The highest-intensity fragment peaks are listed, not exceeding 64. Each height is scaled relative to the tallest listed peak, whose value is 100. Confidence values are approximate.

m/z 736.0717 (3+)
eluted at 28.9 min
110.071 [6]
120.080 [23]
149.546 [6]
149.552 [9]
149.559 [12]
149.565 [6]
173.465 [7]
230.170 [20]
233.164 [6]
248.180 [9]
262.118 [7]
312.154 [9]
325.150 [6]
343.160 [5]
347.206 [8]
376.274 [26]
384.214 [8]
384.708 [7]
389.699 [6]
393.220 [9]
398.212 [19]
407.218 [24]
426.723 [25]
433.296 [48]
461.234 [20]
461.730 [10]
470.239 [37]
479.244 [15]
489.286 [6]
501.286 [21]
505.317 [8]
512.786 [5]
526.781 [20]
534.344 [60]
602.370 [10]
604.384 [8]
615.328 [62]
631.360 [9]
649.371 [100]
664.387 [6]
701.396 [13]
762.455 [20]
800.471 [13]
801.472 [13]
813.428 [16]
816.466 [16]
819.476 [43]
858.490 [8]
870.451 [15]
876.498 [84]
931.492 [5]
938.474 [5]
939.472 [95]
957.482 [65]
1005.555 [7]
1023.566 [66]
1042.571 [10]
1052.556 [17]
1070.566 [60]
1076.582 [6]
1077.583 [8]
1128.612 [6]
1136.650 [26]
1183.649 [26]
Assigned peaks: imm F at 120.080, tag ion at 230.170, int. FGG at 262.118, int. PTGS at 343.160, y1 at 376.274, y2 at 433.296, b3 at 501.286, y3 at 534.344, b4 at 615.328, y4-18 at 631.360, y4 at 649.371, y5 at 762.455, y6-18 at 801.472, b6 at 813.428, y6 at 819.476, y7-18 at 858.490, b7 at 870.451, y7 at 876.498, b8-18 at 939.472, b8 at 957.482, y8-18 at 1005.555, y8 at 1023.566, a9 at 1042.571, b9-18 at 1052.556, b9 at 1070.566, y9 at 1136.650, b10 at 1183.649
Shortlist:
1. [+229.1629]-GVDNPTGSIIFGGIDTGK[+229.1629] (confident, 99%)
PTMs: a TMT 6/10/11-plex tag on the N-terminus and a TMT 6/10/11-plex tag on K18
Elemental formula: C92[13C]8H162N22[15N]2O31
Calculated mass: 2205.2047 Da
Bond coverage: 14 of 17
Species: Chaetomium thermophilum
Measured neutral mass: 2205.193 Da

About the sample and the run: Origin (species): Thermochaetoides thermophila. Sample details: strain: CGMCC 3.17990; material: mycelium; medium: CCM medium; time: 3 days growth; temperature: 30, 50 and 55 °C mixed in one TMT set; fraction: 6. Protease used: trypsin. The spectra come from Q Exactive Plus, and fragmentation was by HCD.